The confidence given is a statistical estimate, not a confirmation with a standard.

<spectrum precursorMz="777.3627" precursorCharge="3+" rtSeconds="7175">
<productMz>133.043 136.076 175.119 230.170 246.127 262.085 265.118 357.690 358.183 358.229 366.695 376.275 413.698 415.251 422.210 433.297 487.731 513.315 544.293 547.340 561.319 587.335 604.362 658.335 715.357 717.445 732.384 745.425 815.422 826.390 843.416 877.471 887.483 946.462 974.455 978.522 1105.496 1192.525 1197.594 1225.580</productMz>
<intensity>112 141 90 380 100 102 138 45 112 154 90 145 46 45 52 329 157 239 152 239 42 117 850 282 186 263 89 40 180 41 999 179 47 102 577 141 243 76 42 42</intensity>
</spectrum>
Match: [TMT6plex]-QGENGQMMSC[Carbamidomethyl]TC[Carbamidomethyl]LGNGK[TMT6plex]
Estimated probability: 99%
Competing matches: n/a
PTMs: a TMT 6/10/11-plex tag on the N-terminus, carbamidomethylation on C10, carbamidomethylation on C12 and a TMT 6/10/11-plex tag on K17 | Chemical formula: C86[13C]8H158N26[15N]2O32S4 | Precursor error: -1.1 ppm | Intensity explained: 80% | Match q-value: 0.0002 | Neutral mass: 2329.066 Da | Stretches of unproven order: none
Assigned peaks:
133.043 → imm(C(cam))
230.170 → tag ion
262.085 → C[Carbamidomethyl]T internal
358.229 → b1
376.275 → y1
415.251 → b2
433.297 → y2
544.293 → b3
547.340 → y3
587.335 → y4-NH3
604.362 → y4
658.335 → b4
715.357 → b5
717.445 → y5
815.422 → a6
826.390 → b6-NH3
843.416 → b6
877.471 → y6
946.462 → a7
974.455 → b7
978.522 → y7
1105.496 → b8
1192.525 → b9
1225.580 → y9

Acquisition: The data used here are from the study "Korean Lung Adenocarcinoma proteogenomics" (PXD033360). The sample analysed here came from Homo sapiens. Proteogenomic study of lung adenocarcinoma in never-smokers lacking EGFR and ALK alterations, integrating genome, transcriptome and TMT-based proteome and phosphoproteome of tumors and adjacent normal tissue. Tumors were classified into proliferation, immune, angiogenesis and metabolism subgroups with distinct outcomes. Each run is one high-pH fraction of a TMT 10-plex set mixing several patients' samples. Experimental condition: material: lung tissue; clinical group: never-smoker lung adenocarcinoma without EGFR or ALK alteration; extract: tryptic peptides, high-pH reversed-phase fraction, global proteome; fraction: 10. Proteolytic enzyme: trypsin. Data were collected with HCD fragmentation on Q Exactive.